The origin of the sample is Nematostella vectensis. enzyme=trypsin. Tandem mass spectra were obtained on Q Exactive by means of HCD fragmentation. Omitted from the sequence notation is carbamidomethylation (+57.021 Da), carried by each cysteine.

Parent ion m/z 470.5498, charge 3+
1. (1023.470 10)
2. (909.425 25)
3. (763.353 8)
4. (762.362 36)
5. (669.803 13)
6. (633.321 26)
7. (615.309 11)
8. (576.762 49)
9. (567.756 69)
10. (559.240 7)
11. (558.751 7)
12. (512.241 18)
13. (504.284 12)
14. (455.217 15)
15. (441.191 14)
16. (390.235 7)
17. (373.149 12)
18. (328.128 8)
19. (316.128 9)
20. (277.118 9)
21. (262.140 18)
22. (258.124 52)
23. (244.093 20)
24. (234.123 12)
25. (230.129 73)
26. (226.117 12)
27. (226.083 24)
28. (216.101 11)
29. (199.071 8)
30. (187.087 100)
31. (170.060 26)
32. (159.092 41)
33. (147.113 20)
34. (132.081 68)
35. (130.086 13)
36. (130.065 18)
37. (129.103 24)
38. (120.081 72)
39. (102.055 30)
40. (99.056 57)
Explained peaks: 147.113 y1 +K, 262.140 y2 +D, 390.235 y3 +K, 633.321 y5 +EN, 762.362 y6 +E, 909.425 y7 +F, 455.217 y7^2, 1023.470 y8 +N, 512.241 y8^2, 576.762 y9^2 +E, 669.803 y10^2 +W, 258.124 b2 +AW, 129.103 y1-18, 130.086 y1-17, 615.309 y5-18, 567.756 y9-18^2, 230.129 a2, 226.083 int(EN-18), 244.093 int(EN), 277.118 int(FE), 316.128 int(WE), 102.055 E immonium, 120.081 F immonium, 159.092 W immonium
Best hit: AWENFEENKDK, probability 0.99
Modified residues: none
Mass error: +1.2 ppm
Bond coverage: 9 of 10
Protein: Uncharacterized protein (NEMVEDRAFT_v1g248130, A7SYQ0)
Location: 115-125
Protein's organism: Nematostella vectensis
Measured neutral mass: 1408.628 Da
Order not fixed by the main ion series: E7-N8